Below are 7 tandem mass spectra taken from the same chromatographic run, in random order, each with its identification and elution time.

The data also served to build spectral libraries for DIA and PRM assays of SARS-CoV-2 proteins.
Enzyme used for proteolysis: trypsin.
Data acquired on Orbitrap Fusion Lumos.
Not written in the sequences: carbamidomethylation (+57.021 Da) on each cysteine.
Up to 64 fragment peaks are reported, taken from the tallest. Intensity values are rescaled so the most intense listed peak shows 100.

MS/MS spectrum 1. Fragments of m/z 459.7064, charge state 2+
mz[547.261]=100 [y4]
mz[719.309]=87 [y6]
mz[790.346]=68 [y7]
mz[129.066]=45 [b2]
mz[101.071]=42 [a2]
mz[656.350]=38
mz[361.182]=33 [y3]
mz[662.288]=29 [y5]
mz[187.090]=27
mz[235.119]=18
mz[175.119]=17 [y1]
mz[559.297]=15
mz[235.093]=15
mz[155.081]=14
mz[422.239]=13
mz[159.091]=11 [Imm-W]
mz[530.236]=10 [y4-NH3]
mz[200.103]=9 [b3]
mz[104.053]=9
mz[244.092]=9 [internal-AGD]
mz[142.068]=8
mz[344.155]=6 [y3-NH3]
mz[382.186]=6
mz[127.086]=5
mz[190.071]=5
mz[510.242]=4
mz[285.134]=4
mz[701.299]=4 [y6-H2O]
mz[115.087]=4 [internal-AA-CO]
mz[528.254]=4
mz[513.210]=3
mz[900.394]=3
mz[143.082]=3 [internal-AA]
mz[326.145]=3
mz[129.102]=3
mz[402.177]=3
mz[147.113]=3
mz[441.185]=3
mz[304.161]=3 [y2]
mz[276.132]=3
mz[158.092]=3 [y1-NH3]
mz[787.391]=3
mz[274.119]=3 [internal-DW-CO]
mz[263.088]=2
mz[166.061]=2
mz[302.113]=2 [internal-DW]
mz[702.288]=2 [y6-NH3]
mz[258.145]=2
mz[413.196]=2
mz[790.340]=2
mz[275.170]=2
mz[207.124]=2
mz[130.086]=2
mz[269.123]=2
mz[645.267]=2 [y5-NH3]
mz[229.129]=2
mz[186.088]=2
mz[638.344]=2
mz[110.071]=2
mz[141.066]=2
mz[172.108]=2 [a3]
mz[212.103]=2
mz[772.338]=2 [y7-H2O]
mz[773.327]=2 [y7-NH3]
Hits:
* GAAGDWGER | firm
Retention time: 4.6 min

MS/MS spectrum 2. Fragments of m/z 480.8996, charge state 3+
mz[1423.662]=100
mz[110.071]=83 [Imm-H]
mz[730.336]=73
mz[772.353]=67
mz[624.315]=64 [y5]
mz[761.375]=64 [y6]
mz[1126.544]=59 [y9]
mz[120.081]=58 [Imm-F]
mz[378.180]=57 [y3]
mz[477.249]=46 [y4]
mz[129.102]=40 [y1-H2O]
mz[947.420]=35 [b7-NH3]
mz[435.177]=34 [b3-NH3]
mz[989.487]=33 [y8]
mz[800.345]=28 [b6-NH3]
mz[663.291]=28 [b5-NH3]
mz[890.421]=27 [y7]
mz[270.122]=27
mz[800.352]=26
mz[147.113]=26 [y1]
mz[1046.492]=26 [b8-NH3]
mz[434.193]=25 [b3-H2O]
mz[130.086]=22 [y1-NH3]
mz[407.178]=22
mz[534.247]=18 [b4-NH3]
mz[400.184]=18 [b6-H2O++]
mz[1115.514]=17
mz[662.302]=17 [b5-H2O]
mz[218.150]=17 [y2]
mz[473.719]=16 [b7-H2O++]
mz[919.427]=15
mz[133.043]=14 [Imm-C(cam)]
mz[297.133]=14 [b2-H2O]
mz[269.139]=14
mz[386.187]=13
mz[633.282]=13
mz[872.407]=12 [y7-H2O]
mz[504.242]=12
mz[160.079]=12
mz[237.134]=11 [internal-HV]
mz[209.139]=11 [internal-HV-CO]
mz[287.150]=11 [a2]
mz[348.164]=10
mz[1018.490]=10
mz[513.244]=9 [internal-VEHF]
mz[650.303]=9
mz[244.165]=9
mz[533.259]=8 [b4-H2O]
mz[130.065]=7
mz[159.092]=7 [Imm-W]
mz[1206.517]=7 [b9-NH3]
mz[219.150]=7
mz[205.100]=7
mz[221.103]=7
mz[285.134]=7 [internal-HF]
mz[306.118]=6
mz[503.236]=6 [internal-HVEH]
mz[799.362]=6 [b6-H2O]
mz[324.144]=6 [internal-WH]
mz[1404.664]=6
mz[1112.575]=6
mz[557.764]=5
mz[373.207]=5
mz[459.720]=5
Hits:
* QWHVEHFVCAK | firm
Retention time: 6.4 min

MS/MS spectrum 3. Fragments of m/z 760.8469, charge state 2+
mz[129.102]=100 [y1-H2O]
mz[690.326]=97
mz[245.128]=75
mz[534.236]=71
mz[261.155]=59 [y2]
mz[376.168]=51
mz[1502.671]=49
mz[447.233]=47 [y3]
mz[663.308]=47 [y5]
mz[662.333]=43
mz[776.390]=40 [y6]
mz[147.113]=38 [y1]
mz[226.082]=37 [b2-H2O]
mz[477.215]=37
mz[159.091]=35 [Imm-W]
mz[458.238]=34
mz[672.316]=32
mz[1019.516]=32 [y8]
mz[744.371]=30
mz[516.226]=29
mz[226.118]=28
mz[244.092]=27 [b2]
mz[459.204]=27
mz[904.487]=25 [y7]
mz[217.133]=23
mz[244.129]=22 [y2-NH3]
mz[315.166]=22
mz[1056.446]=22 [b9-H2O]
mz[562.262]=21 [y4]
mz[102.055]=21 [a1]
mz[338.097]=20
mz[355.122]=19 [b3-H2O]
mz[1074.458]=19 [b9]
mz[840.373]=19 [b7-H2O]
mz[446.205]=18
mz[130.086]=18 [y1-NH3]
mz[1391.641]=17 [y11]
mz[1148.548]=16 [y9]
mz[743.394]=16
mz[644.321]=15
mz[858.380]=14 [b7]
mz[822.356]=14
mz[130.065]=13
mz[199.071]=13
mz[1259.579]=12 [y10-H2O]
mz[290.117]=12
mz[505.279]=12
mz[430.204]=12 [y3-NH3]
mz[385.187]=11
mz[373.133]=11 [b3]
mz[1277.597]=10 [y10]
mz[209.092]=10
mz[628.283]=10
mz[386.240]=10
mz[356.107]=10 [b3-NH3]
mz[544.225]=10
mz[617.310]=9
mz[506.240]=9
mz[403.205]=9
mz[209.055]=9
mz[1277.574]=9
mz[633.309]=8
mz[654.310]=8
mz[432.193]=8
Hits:
* ENEEDKLTDWNK | firm
Retention time: 7.1 min

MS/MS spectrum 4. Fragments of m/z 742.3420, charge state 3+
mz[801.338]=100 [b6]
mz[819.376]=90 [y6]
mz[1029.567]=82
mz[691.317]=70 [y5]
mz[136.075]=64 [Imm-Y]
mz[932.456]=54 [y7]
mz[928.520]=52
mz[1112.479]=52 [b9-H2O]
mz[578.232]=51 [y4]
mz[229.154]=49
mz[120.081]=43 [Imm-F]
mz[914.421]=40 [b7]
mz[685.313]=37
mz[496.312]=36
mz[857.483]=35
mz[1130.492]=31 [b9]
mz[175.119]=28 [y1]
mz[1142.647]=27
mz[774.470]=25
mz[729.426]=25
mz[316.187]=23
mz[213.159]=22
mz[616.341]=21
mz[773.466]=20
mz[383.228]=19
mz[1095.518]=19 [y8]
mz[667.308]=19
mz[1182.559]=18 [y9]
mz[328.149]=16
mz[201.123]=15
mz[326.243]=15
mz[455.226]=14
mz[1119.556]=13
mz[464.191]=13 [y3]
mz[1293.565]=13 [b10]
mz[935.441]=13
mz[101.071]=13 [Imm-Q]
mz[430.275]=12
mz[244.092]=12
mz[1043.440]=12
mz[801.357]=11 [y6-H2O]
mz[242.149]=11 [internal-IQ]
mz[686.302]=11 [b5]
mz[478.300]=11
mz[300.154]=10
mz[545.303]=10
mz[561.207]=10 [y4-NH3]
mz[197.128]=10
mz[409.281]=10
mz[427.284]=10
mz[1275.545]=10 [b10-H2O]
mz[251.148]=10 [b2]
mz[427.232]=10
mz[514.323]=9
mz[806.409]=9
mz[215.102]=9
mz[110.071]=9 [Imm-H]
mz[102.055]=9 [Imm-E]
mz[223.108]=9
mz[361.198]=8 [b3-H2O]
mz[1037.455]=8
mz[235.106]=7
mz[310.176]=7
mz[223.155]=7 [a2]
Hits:
* HIQCFDLESYLQLNCER | firm
Retention time: 13.3 min

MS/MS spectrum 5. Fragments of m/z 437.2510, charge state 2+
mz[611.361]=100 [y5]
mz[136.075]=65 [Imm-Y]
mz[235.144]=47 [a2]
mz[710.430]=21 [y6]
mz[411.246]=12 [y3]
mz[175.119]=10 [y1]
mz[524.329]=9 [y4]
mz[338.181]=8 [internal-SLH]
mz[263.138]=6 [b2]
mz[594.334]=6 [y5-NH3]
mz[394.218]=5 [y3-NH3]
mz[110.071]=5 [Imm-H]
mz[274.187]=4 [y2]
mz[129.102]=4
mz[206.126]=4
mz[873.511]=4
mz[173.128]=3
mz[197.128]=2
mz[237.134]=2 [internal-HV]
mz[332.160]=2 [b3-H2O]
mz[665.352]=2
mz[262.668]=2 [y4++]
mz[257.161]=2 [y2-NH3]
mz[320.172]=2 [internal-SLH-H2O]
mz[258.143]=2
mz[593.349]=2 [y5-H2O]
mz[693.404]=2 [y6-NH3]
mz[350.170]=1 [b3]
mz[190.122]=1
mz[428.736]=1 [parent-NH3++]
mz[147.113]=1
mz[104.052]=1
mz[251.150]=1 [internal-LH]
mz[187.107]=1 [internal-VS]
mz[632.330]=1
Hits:
* YVSLHVR | firm
Retention time: 5.0 min

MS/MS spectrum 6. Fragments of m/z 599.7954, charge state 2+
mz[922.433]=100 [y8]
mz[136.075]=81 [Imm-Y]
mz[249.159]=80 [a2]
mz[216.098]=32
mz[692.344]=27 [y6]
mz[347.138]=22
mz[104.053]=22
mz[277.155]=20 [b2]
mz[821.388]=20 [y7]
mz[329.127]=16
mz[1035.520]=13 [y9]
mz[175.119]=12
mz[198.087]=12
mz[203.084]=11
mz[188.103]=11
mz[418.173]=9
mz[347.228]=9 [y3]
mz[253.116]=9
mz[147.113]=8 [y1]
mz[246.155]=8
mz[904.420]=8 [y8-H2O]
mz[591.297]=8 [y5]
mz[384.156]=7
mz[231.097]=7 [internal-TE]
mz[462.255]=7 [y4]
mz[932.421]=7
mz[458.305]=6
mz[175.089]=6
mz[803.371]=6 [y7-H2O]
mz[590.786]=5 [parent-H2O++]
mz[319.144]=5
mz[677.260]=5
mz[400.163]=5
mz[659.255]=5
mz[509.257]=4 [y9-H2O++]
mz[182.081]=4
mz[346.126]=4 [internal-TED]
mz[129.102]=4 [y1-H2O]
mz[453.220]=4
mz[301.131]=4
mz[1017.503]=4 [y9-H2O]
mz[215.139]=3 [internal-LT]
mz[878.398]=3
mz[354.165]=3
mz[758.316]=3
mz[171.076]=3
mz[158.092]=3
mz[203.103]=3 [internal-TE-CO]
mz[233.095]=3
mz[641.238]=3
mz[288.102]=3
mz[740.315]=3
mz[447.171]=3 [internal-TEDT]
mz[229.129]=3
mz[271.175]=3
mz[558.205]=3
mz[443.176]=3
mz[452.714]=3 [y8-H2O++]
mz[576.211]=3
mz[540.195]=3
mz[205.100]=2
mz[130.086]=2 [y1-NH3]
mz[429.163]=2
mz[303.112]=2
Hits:
* YLTETEDTVK | firm
Retention time: 6.1 min

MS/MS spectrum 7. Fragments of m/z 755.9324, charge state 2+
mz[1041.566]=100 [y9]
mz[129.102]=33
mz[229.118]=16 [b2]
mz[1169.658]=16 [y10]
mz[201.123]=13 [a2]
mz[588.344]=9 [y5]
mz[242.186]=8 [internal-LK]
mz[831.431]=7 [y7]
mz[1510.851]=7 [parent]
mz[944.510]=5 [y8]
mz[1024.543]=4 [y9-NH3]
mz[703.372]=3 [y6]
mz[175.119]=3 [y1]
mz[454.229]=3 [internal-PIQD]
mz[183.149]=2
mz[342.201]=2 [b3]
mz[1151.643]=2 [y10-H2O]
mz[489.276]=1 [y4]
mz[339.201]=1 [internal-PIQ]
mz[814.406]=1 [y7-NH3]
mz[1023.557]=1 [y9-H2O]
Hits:
* DLLKPIQDVNSLR | firm
Retention time: 11.3 min